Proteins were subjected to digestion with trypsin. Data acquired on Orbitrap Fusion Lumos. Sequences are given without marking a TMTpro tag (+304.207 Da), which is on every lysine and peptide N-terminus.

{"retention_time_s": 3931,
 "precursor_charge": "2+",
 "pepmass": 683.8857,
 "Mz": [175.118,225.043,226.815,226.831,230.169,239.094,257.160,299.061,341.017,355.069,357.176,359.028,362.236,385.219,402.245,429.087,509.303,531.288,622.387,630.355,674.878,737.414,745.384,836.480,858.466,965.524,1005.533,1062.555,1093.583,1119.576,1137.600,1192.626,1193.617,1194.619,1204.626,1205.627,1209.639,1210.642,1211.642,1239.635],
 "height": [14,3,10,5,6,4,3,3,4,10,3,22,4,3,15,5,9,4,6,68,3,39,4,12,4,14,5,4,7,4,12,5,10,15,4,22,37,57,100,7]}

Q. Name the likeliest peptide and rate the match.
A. {"GFIDVEQVR": 0.99}

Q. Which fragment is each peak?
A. 175.12 [y1] | 402.25 [y3] | 531.29 [y4] | 630.36 [y5] | 745.38 [y6] | 858.47 [y7] | 1005.53 [y8] | 362.24 [b1] | 509.30 [b2] | 622.39 [b3] | 737.41 [b4] | 836.48 [b5] | 965.52 [b6] | 1093.58 [b7] | 257.16 [y2-NH3] | 385.22 [y3-NH3] | 674.88 [precursor-H2O++] | 357.18 [int. VEQ]

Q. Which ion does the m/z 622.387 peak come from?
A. m/z 622.387 is assigned as b3, that is, the first 3 residues (GFI), charge 1+.